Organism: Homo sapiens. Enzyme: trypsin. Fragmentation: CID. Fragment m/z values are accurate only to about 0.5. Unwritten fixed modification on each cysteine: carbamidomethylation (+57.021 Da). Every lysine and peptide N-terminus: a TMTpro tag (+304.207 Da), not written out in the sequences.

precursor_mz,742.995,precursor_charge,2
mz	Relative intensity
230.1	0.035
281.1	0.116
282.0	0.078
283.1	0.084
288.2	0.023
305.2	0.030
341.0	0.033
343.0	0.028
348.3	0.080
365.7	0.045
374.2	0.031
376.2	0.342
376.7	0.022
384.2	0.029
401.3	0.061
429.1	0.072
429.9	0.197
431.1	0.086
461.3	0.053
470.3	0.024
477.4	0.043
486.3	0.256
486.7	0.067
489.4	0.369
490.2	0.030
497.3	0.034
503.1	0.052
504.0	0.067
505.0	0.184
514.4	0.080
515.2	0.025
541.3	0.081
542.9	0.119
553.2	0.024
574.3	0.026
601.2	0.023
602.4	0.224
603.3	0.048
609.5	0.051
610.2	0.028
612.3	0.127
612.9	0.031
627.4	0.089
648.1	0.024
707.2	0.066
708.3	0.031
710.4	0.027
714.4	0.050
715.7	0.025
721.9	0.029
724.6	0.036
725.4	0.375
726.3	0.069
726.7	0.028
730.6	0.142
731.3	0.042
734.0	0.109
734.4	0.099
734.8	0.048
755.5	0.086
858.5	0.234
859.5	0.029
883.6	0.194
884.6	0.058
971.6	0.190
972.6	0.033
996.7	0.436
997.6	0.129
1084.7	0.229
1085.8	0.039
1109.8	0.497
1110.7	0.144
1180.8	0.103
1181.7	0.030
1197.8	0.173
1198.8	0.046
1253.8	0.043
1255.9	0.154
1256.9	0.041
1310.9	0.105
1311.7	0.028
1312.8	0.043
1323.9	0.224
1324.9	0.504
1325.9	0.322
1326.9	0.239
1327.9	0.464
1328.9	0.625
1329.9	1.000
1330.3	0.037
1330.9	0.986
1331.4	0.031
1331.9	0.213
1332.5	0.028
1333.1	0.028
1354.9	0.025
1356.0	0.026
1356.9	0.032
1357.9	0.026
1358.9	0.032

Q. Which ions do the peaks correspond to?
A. 288.2 [y2 +LR] | 401.3 [y3 +L] | 514.4 [y4 +L] | 627.4 [y5 +I] | 755.5 [y6 +Q] | 883.6 [y7 +Q] | 996.7 [y8 +L] | 1109.8 [y9 +I] | 376.2 [b1 +A] | 489.4 [b2 +I] | 602.4 [b3 +L] | 730.6 [b4 +Q] | 858.5 [b5 +Q] | 971.6 [b6 +I] | 1084.7 [b7 +L] | 1197.8 [b8 +L] | 1310.9 [b9 +L] | 384.2 [y3-NH3] | 497.3 [y4-NH3] | 609.5 [y5-H2O] | 1180.8 [b8-NH3] | 348.3 [a1] | 461.3 [a2] | 734.0 [parent-H2O 2+] | 490.2 [b2 M+1] | 515.2 [y4 M+1] | 603.3 [b3 M+1] | 859.5 [b5 M+1] | 884.6 [y7 M+1] | 972.6 [b6 M+1] | 997.6 [y8 M+1] | 1085.8 [b7 M+1] | 1110.7 [y9 M+1] | 1181.7 [b8-NH3 M+1] | 1198.8 [b8 M+1] | 1311.7 [b9 M+1]

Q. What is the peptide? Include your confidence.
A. AILQQILLLR
Confidence: 99%

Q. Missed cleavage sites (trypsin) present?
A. No missed cleavages.

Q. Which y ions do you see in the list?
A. y2, y3, y4, y5, y6, y7, y8 and y9.

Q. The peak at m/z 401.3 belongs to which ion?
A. At m/z 401.3 the ion is y3, which denotes the last 3 residues (LLR), charge 1+.

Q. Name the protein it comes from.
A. TBC1 domain family member 1 (TBC1D1, Q86TI0), residues 727 to 736.